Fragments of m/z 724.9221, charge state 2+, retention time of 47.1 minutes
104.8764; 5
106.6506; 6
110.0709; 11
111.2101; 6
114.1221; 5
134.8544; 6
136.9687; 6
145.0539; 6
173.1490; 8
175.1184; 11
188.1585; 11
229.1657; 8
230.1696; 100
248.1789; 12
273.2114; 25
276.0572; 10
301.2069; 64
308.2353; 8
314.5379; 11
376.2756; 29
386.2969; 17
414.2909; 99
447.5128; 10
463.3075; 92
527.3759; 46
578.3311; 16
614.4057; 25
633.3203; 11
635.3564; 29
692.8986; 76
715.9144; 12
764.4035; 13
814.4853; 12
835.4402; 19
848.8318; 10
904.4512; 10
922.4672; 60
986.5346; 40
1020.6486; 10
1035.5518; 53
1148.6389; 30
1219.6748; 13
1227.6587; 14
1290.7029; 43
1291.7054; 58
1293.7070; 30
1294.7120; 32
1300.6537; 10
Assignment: [+229.1629]-AIISAEGDSK[+229.1629]
How sure: 0.99
Mods: a TMT 6/10/11-plex tag on the N-terminus and a TMT 6/10/11-plex tag on K10; Elemental formula: C57[13C]8H111N13[15N]2O21; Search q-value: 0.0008; Protein: Prohibitin (PHB, A8WA76); Location: 210-219; Organism: Felis catus; Neutral mass: 1447.830 Da; Cleavage: one end was not made by the enzyme
Assignments:
| m/z | ion |
|---|---|
| 376.2756 | y1 |
| 463.3075 | y2 |
| 578.3311 | y3 |
| 635.3564 | y4 |
| 764.4035 | y5 |
| 835.4402 | y6 |
| 922.4672 | y7 |
| 1035.5518 | y8 |
| 1148.6389 | y9 |
| 301.2069 | b1 |
| 414.2909 | b2 |
| 527.3759 | b3 |
| 614.4057 | b4 |
| 814.4853 | b6 |
| 986.5346 | b8 |
| 904.4512 | y7-H2O |
| 273.2114 | a1 |
| 386.2969 | a2 |
| 715.9144 | precursor-H2O^2+ |
| 230.1696 | intact tag |

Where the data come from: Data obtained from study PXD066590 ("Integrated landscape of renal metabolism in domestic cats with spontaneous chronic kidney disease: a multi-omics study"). The sample comes from Felis catus. Cleavage enzyme: trypsin. Spectra were acquired on Orbitrap Fusion Lumos.